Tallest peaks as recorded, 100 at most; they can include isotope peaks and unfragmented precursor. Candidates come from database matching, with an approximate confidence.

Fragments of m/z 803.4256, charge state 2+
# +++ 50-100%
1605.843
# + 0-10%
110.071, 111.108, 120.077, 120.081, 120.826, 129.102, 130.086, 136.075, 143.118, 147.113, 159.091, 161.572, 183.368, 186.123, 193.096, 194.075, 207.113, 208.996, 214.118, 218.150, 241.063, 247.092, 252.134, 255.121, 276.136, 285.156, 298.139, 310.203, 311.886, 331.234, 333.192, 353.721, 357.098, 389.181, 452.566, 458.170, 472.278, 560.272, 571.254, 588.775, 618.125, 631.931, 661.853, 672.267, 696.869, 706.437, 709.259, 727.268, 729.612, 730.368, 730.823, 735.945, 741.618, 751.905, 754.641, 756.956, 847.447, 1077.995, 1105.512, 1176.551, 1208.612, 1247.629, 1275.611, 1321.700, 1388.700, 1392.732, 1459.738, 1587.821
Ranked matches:
1. NVALEEQAVEAVLAK with a sodium ion in place of a proton (+21.982 Da) (unlocalised) - 90%
Neutral mass: 1604.837 Da
Peaks accounted for: 147.113 y1 +K, 218.150 y2 +A, 331.234 y3 +L, 1208.612 y11, 1321.700 y12 +L, 1392.732 y13 +A, 696.869 y13(2+), 214.118 b2 +NV, 285.156 b3 +A, 1105.512 b10, 1176.551 b11 +A, 1275.611 b12 +V, 1388.700 b13 +L, 1459.738 b14 +A, 129.102 y1-H2O, 130.086 y1-NH3, 186.123 a2, 1247.629 a12, 1605.843 p

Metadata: The peptides come from proteins digested with trypsin. MS used: Orbitrap Fusion Lumos. Fragment peaks have been charge-reduced to 1+ wherever their charge could be determined.